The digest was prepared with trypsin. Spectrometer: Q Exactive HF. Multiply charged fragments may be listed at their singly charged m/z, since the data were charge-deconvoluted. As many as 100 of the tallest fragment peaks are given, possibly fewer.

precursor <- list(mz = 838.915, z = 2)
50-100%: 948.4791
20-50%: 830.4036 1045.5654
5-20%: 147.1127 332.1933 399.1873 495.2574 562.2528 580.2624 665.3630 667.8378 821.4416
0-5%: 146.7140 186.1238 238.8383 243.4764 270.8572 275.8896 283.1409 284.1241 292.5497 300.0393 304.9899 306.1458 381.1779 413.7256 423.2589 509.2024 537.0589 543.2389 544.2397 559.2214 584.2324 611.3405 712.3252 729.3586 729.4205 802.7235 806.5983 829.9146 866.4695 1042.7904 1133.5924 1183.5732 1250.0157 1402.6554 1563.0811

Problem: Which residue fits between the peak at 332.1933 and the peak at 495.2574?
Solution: A residue mass of 163.0633, that of tyrosine (Y), matches the observed gap of 163.0641.

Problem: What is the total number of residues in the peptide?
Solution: 17 residues in total.

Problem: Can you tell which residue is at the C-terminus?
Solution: K, lysine.

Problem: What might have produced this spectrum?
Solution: GGLDSNGKPADAVYGQK (high, 99%)

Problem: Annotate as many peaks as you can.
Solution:
- 147.1127: y_1
- 186.1238: internal GK
- 284.1241: internal PAD
- 332.1933: y_3
- 495.2574: y_4
- 544.2397: b_6
- 584.2324: b_7-NH3
- 665.3630: y_6
- 667.8378: y_13++
- 712.3252: b_8-NH3
- 729.3586: b_8
- 829.9146: prec-H2O++
- 830.4036: prec-NH3++
- 948.4791: y_9
- 1133.5924: y_11
- 1402.6554: b_15

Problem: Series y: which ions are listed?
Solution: y1, y3, y4, y6, y9, y11 and y13.